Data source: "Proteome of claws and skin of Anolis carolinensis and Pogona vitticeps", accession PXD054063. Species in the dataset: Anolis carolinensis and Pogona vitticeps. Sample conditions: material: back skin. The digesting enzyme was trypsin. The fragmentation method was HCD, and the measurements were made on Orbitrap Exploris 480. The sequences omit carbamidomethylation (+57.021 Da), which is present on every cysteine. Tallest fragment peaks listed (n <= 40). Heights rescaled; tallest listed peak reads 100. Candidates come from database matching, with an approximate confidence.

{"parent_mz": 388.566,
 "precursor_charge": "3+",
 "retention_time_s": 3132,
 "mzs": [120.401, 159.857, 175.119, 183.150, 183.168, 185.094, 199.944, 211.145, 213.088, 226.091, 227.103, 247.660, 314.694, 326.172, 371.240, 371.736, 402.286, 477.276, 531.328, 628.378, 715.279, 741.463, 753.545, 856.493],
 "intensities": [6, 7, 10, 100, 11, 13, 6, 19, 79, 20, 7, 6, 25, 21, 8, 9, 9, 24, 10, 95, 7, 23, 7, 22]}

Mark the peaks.
y1+ (175.119); a2+ (183.150); int PD-CO (185.094); b2+ (211.145); int PD (213.088); int PE (227.103); y5++ (314.694); int IPD (326.172); y6++ (371.240); y3+ (402.286); y8++ (477.276); y4+ (531.328); y5+ (628.378); y6+ (741.463); y7+ (856.493)

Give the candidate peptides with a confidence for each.
PIPDLPEVKR
Chance of being right: 99%